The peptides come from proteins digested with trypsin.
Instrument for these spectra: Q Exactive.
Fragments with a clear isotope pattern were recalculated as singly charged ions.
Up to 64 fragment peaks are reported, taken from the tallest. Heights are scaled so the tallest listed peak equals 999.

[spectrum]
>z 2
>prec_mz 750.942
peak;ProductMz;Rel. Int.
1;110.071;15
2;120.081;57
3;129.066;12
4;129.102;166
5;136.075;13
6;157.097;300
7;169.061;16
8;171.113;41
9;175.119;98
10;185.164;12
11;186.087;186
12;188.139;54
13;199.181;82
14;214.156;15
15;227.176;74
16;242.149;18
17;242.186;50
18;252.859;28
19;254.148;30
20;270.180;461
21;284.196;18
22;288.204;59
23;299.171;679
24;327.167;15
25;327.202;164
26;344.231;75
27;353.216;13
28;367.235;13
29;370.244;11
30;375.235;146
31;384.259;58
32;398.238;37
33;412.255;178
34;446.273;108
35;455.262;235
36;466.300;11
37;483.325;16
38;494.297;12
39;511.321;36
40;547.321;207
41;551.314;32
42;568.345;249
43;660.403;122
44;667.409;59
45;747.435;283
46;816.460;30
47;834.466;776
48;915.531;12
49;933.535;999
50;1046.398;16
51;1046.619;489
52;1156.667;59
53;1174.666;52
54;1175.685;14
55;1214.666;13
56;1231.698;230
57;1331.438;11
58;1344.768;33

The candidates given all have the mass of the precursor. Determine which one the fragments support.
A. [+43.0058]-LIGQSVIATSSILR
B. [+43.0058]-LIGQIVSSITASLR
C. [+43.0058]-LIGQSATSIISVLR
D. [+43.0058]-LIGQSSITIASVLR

B, i.e. [+43.0058]-LIGQIVSSITASLR. Matched b and y ion counts: 11 for A, 18 for B, 10 for C and 10 for D.

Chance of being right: 85%
Assignments:
129.10	a1
157.10	b1
171.11	int(IG)
175.12	y1
186.09	int(GQ)
214.16	int(QI-CO)
242.15	int(QI)
242.19	a2
270.18	b2
288.20	y2
299.17	int(IGQ)
327.20	b3
375.24	y3
398.24	int(GQIV)
412.26	int(IGQI)
446.27	y4
455.26	b4
547.32	y5
551.31	b5-NH3
568.35	b5
660.40	y6
667.41	b6
747.44	y7
816.46	y8-H2O
834.47	y8
915.53	y9-H2O
933.54	y9
1046.62	y10
1156.67	y11-H2O
1174.67	y11
1214.67	y12-NH3
1231.70	y12